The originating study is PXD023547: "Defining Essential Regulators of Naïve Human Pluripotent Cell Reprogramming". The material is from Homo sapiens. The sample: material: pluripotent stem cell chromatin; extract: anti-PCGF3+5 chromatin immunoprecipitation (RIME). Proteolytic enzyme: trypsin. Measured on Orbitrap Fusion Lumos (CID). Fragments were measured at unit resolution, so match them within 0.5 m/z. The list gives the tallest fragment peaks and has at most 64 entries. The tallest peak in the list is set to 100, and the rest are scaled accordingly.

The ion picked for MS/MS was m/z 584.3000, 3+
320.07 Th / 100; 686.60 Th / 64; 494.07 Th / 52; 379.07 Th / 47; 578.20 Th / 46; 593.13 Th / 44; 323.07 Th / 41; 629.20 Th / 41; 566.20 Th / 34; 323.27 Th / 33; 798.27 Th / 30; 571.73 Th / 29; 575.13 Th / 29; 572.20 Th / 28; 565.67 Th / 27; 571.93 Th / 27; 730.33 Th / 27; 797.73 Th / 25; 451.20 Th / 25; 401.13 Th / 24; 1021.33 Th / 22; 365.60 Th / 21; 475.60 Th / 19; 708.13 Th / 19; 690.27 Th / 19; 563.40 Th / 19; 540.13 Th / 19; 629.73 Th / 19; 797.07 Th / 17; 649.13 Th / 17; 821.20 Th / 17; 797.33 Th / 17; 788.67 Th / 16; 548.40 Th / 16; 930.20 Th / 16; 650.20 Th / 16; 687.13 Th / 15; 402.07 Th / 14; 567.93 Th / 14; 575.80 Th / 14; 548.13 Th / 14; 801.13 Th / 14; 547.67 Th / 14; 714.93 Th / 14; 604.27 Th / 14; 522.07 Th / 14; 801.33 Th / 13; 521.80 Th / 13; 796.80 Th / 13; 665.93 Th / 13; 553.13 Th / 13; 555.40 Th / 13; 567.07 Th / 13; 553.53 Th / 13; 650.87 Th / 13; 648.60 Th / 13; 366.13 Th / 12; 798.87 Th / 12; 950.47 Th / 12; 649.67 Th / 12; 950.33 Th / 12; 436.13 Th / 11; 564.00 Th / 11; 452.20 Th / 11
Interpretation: [TMTpro]-MQGSLEAHVN[Deamidated]GFR [0.90]
Formula: C69[13C]7H120N20[15N]2O23S; Theoretical neutral mass: 1749.8793 Da; Share of listed intensity explained: 38%; Backbone bonds with an ion: 10 of 12; Source protein: FACT complex subunit SPT16 (SUPT16H, Q9Y5B9); Position in protein: 676-688; Species: Homo sapiens; Neutral mass: 1749.878 Da; Order not shown by the fragments: Q2-G3, G11-F12
Assigned peaks:
365.60 y6++
379.07 y3
401.13 y7++
436.13 b1
475.60 b6++
494.07 y4
522.07 y9++
566.20 y10++
575.13 y5-H2O
578.20 parent-H2O+++
593.13 y5
629.20 b9++
686.60 b10++
708.13 b4
788.67 b12++
801.33 y7
930.20 y8
950.33 b6
1021.33 b7